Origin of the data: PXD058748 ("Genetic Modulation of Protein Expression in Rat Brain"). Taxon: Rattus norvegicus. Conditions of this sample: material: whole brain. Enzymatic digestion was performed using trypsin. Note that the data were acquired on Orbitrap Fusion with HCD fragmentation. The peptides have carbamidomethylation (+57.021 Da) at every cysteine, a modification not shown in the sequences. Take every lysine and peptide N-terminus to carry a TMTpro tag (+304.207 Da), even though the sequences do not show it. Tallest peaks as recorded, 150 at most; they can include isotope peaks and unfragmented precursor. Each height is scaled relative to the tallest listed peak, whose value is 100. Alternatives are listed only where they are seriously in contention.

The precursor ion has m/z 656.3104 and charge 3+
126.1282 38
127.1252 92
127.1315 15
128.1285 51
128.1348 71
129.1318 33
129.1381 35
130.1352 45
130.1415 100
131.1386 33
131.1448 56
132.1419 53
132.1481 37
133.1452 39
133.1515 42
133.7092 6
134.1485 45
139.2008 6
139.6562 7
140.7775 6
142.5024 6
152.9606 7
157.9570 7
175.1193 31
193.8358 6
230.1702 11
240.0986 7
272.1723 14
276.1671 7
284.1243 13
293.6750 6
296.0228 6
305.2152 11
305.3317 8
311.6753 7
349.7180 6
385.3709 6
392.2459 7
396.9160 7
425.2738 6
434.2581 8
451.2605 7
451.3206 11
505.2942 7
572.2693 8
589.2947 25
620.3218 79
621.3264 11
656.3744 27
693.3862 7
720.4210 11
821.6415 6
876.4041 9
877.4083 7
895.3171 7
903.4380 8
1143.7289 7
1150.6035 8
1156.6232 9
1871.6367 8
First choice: EADPGETSSEAPSETR
Estimated confidence: 99%
Backbone bonds with an ion: 8 of 15 | Protein: 1-phosphatidylinositol 4,5-bisphosphate phosphodiesterase beta-1 (Plcb1, P10687) | Taxon: Rattus norvegicus
Identified fragments: 126.1282 tag reporter, 127.1252 tag reporter, 127.1315 tag reporter, 128.1285 tag reporter, 128.1348 tag reporter, 129.1318 tag reporter, 129.1381 tag reporter, 130.1352 tag reporter, 130.1415 tag reporter, 131.1386 tag reporter, 131.1448 tag reporter, 132.1419 tag reporter, 132.1481 tag reporter, 133.1452 tag reporter, 133.1515 tag reporter, 134.1485 tag reporter, 175.1193 y1, 276.1671 y2, 284.1243 internal-ADP, 305.2152 tag ion, 434.2581 b1, 505.2942 b2, 572.2693 y5-NH3, 589.2947 y5, 620.3218 b3, 621.3264 b3 isotope, 876.4041 y8, 877.4083 y8 isotope, 903.4380 b6